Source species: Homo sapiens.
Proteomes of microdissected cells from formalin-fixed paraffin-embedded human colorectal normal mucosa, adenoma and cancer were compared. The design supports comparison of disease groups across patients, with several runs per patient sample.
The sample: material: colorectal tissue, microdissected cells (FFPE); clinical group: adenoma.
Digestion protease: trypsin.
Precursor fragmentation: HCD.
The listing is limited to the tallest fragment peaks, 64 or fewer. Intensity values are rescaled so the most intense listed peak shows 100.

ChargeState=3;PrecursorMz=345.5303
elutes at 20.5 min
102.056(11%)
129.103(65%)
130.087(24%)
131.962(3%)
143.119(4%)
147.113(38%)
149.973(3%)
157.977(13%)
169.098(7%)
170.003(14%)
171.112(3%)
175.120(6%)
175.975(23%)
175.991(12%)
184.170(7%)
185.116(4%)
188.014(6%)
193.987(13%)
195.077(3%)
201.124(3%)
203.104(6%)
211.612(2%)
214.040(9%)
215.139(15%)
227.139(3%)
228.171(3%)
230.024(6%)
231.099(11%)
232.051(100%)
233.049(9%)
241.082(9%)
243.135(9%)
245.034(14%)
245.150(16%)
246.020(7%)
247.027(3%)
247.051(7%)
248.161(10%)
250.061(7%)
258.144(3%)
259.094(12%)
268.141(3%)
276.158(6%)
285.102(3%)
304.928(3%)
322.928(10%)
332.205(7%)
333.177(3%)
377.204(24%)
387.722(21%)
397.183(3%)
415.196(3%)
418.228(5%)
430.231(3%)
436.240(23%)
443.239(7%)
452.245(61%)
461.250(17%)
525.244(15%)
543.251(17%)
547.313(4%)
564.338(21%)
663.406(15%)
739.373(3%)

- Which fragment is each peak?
  102.056 (immonium E) | 129.103 (y(1)-H2O) | 130.087 (y(1)-NH3) | 147.113 (y(1)) | 215.139 (a(2)) | 243.135 (b(2)) | 248.161 (y(2)) | 332.205 (y(6)(2+)) | 387.722 (y(7)-H2O(2+)) | 418.228 (y(4)-H2O) | 436.240 (y(4)) | 452.245 (y(8)-H2O(2+)) | 461.250 (y(8)(2+)) | 547.313 (y(5)-NH3) | 564.338 (y(5)) | 663.406 (y(6))

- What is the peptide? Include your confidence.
    IEEVKSTTK [99%]

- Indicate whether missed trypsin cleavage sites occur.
  Uncut after K5; total 1.